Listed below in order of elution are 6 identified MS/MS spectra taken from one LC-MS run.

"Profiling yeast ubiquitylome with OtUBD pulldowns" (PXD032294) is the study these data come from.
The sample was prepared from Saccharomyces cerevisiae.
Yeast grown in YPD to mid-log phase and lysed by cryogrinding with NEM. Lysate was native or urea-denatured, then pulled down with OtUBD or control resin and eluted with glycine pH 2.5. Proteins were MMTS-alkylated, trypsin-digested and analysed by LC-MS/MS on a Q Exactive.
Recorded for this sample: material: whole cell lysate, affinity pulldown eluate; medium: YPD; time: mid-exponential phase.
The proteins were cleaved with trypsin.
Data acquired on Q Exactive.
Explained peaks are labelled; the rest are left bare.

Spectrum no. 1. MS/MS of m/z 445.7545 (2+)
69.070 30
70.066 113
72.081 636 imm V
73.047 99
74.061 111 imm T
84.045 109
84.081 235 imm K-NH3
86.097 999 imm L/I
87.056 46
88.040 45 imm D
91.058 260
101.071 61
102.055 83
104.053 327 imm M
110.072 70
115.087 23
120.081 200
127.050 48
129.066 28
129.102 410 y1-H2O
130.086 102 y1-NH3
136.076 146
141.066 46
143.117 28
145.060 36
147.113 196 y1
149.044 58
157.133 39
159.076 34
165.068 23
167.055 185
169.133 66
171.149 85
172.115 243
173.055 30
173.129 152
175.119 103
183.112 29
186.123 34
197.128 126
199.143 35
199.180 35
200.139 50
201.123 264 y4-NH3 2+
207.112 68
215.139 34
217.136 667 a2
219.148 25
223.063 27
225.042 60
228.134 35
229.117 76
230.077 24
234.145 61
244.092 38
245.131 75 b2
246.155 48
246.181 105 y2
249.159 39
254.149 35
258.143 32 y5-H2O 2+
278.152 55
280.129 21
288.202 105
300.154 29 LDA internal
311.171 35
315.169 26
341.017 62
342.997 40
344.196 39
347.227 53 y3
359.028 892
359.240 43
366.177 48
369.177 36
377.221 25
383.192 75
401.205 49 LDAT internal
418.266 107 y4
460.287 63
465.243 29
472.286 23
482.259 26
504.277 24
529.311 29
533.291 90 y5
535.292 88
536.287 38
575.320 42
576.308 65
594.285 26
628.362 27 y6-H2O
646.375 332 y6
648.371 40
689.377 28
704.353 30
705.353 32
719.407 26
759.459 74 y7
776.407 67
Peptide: MILDATVK
Estimated confidence: firm

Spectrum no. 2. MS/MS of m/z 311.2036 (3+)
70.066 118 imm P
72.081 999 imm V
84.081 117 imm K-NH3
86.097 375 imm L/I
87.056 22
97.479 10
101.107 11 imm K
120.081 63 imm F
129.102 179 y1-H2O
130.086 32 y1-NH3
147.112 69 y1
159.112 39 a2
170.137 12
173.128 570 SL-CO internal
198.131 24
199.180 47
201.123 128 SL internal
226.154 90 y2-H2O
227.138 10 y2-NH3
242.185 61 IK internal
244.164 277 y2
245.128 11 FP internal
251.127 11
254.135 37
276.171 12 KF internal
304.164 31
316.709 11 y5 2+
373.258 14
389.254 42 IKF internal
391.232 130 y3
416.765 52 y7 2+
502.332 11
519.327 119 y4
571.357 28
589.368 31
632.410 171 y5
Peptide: VSLIKFPK
Estimated confidence: firm

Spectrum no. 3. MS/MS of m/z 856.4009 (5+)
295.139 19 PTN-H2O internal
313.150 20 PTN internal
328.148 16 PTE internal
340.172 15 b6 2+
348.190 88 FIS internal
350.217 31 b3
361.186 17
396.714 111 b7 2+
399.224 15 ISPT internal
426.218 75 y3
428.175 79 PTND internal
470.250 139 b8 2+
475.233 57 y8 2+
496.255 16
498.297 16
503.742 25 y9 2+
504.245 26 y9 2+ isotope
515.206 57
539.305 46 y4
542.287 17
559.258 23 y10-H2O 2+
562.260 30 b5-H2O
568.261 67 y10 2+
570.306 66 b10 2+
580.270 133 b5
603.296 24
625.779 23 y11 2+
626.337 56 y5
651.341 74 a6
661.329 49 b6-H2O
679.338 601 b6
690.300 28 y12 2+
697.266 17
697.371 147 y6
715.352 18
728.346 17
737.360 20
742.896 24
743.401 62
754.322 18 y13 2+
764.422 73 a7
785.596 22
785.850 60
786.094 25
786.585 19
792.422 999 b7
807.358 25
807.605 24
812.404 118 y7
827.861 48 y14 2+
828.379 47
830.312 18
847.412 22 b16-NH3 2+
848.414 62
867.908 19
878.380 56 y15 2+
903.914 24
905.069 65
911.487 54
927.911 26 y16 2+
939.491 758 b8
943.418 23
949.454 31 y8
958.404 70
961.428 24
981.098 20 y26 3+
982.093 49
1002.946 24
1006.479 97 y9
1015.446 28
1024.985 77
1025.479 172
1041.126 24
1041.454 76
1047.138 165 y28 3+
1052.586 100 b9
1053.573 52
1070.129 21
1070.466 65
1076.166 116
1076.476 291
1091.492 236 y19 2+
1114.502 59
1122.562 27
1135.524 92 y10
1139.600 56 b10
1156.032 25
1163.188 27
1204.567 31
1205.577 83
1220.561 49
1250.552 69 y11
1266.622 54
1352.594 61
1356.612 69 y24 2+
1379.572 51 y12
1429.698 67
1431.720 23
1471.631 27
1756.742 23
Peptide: HLVDDVLFISPTNDGSEEKPTEVTFQEDEGHDASLHNR
Estimated confidence: firm

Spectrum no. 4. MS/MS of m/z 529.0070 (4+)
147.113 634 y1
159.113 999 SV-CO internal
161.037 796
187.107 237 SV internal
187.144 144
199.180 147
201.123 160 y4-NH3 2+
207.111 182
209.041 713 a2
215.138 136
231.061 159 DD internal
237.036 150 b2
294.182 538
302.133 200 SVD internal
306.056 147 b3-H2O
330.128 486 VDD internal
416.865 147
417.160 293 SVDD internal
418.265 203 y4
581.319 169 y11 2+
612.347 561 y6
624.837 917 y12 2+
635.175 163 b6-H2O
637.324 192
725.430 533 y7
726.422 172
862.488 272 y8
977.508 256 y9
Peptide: SC(mmts)SVDDVLSALDHIGHSALK
Estimated confidence: good

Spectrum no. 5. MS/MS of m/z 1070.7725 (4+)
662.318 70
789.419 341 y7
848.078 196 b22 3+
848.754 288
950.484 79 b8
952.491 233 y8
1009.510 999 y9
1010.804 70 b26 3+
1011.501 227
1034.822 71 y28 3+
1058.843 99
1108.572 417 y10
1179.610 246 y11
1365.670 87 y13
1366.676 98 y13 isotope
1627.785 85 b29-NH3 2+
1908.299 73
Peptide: EDKDILHVDIPVTRPDILHAC(mmts)DIMEDAAVGYGFNNLPK
Estimated confidence: good

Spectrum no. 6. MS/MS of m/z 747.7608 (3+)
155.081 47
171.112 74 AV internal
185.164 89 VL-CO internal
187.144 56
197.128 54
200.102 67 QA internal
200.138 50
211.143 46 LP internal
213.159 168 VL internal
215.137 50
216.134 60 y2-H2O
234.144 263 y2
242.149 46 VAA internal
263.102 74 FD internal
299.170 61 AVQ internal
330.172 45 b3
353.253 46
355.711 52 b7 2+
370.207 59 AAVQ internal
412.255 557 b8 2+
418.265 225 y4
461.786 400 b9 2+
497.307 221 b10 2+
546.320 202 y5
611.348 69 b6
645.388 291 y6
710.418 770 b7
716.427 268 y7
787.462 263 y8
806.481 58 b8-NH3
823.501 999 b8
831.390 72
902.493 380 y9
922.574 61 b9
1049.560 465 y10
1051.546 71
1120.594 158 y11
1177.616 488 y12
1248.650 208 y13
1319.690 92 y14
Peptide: NSKLPAVLVAAGAFDAAVQALSK
Estimated confidence: firm